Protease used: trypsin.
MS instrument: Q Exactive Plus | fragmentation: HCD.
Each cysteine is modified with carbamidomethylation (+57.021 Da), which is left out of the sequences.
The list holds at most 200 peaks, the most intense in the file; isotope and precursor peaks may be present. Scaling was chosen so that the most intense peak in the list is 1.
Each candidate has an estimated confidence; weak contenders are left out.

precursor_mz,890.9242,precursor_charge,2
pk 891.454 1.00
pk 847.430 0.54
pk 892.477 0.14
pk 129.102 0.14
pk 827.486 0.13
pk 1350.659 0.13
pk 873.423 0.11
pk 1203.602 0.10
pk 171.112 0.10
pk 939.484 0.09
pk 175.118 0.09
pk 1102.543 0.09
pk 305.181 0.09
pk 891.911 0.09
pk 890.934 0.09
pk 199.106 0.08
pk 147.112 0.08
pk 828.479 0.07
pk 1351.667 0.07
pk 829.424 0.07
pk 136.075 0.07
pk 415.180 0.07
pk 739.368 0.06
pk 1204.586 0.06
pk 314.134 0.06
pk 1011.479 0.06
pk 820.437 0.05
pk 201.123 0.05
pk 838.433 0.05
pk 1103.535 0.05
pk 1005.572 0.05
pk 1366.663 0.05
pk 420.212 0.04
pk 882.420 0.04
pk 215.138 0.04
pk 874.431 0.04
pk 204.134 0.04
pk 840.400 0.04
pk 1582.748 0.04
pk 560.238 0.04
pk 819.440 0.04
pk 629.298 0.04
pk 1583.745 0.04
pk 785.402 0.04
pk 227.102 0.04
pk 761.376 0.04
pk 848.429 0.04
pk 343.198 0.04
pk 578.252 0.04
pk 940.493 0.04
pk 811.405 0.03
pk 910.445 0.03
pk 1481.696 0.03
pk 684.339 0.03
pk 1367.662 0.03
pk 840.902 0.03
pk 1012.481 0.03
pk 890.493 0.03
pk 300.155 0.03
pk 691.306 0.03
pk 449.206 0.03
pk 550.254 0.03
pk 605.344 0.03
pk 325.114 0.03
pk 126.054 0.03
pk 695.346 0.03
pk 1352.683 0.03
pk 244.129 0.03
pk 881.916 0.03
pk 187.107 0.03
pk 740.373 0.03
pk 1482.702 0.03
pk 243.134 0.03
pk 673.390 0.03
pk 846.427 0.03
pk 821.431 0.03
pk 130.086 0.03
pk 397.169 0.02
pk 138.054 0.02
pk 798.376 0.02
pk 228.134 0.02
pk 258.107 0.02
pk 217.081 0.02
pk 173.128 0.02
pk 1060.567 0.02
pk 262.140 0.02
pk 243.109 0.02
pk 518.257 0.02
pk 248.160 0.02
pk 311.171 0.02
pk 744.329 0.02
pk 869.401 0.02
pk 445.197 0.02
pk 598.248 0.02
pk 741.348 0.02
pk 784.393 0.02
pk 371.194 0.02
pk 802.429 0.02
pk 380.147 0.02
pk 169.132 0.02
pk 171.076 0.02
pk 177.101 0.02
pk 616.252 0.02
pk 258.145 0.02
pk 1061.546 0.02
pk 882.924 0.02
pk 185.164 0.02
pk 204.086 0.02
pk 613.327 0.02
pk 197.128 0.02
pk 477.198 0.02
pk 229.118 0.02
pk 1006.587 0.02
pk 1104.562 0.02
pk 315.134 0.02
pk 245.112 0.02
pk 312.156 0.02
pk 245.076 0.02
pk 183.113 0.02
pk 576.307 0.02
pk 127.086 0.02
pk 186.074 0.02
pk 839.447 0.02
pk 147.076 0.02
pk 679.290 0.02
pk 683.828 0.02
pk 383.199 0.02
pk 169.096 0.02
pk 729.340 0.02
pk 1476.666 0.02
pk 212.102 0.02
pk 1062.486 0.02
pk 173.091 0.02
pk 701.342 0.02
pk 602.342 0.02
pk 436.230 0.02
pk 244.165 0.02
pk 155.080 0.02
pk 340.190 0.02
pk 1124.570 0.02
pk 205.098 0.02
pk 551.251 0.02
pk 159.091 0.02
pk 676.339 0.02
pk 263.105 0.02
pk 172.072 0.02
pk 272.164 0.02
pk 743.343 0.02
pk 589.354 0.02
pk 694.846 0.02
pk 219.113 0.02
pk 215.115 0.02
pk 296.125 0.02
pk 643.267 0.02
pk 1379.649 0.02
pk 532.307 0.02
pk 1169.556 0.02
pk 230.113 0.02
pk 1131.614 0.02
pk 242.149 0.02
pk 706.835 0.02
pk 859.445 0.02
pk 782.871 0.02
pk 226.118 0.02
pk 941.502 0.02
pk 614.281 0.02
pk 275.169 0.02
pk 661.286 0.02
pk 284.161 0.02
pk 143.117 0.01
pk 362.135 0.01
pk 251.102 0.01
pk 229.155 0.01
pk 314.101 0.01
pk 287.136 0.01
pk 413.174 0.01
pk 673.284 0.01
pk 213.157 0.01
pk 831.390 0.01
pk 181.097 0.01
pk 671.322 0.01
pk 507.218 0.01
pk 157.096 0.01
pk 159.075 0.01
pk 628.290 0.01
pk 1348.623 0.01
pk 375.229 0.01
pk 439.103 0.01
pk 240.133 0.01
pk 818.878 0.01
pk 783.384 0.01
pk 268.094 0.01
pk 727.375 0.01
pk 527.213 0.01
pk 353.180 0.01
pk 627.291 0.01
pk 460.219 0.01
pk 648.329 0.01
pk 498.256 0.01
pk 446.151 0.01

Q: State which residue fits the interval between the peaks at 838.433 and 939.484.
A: Difference 101.051, in line with threonine (T) (residue mass 101.048).

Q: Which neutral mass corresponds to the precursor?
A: 1779.834 Da, where the mass equals 2 times (m/z − 1.00728).

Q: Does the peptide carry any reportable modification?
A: No.

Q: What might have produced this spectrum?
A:
* TPTDYTYTVYRDGTK (0.99)

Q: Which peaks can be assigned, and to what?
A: [(129.102, "y1-H2O"), (130.086, "y1-NH3"), (136.075, "imm Y"), (147.112, "y1"), (171.112, "a2"), (181.097, "b2-H2O"), (199.106, "b2"), (248.160, "y2"), (272.164, "a3"), (296.125, "PTD-H2O internal"), (300.155, "b3"), (305.181, "y3"), (314.134, "PTD internal"), (362.135, "TDY-H2O internal"), (380.147, "TDY internal"), (397.169, "b4-H2O"), (415.180, "b4"), (420.212, "y4"), (477.198, "PTDY internal"), (550.254, "a5"), (560.238, "b5-H2O"), (576.307, "y5"), (578.252, "b5"), (661.286, "b6-H2O"), (679.290, "b6"), (683.828, "y11^2"), (739.368, "y6"), (740.373, "y6+i"), (741.348, "y12^2"), (782.871, "y13-H2O^2"), (820.437, "y7-H2O"), (821.431, "y7-NH3"), (831.390, "y14-H2O^2"), (838.433, "y7"), (840.400, "y14^2"), (840.902, "y14^2+i"), (881.916, "precursor-H2O^2"), (882.420, "precursor-NH3^2"), (882.924, "precursor-NH3^2+i"), (939.484, "y8"), (940.493, "y8+i"), (941.502, "y8+2i"), (1102.543, "y9"), (1203.602, "y10"), (1366.663, "y11"), (1367.662, "y11+i"), (1476.666, "b12"), (1481.696, "y12"), (1482.702, "y12+i"), (1582.748, "y13"), (1583.745, "y13+i")]